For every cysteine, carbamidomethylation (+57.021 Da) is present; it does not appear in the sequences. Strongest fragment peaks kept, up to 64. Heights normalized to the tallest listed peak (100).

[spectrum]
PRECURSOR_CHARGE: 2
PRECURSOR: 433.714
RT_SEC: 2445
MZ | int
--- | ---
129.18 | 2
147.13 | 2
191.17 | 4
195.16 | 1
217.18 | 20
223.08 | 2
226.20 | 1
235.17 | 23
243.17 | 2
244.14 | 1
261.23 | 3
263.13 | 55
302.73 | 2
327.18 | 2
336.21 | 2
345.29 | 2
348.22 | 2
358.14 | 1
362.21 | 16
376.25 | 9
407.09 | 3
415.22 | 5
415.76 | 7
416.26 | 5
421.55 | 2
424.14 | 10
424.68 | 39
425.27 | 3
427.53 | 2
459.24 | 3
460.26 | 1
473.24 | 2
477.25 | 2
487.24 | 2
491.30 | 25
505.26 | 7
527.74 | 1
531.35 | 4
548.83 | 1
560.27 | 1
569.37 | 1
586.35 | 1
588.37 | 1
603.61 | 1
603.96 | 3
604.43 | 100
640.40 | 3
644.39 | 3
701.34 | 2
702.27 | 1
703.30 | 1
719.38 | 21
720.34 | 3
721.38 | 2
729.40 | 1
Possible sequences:
1. FDLETNK	firm
Backbone bonds with an ion: 6 of 6
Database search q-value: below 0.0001
Protein: 40S ribosomal protein S4 (AB1Y20_009861, A0AB34K5G3)
Species: Prymnesium parvum
Neutral mass: 865.413 Da
Stretches of unproven order: none
Labelled peaks: 147.13 [y1]; 235.17 [a2]; 261.23 [y2]; 263.13 [b2]; 302.73 [y5++]; 362.21 [y3]; 376.25 [b3]; 424.68 [precursor-H2O++]; 473.24 [y4-H2O]; 487.24 [b4-H2O]; 491.30 [y4]; 505.26 [b4]; 604.43 [y5]; 719.38 [y6]; 720.34 [b6]

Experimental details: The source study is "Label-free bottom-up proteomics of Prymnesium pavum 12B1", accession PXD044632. Sample from Prymnesium parvum. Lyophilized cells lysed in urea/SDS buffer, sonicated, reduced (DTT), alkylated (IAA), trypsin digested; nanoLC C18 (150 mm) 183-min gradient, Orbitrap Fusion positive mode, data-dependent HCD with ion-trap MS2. Recorded for this sample: strain: 12B1; material: lyophilized cell pellet; extract: tryptic peptides (urea/SDS lysate). The digesting enzyme was trypsin. Precursors were fragmented using CID; instrument: Orbitrap Fusion. Fragment tolerance: 0.5 m/z.